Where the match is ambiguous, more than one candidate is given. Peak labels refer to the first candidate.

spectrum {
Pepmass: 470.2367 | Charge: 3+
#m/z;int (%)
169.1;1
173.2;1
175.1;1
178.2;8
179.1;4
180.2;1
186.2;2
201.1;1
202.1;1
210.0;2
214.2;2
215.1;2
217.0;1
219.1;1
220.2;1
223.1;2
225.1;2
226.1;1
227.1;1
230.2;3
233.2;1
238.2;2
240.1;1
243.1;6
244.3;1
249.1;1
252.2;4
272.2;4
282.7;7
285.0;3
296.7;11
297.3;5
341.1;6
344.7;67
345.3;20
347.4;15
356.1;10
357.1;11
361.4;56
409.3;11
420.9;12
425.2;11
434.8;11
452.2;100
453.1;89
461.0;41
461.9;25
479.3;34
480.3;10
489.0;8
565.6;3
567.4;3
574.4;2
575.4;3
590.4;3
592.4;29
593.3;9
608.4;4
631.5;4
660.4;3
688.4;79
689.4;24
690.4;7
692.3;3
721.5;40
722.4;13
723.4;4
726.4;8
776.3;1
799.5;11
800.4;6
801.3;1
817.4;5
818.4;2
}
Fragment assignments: [(225.1, "a_2"), (344.7, "y_5(2+)"), (361.4, "b_6(2+)"), (409.3, "y_6(2+)"), (479.3, "b_4"), (480.3, "b_4 13C"), (567.4, "b_9(2+)"), (592.4, "b_5"), (593.3, "b_5 13C"), (688.4, "y_5"), (689.4, "y_5 13C"), (721.5, "b_6"), (722.4, "b_6 13C"), (817.4, "y_6")]
Matches: {"DHLIIEPEE(cam)EK": "tentative", "DHLIIEPE(cam)EEK": "speculative", "DHLIIEPEEE(cam)K": "speculative"}
Measured neutral mass: 1407.688 Da

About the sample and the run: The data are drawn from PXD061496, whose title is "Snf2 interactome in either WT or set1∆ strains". Material from Saccharomyces cerevisiae was analysed. The sample: material: Snf2-GFP affinity purification; extract: GFP nanobody pull-down, in-gel trypsin digest. For digestion, trypsin was used. Spectrometer: Orbitrap Fusion. MS2 resolution: low (0.5 m/z tolerance).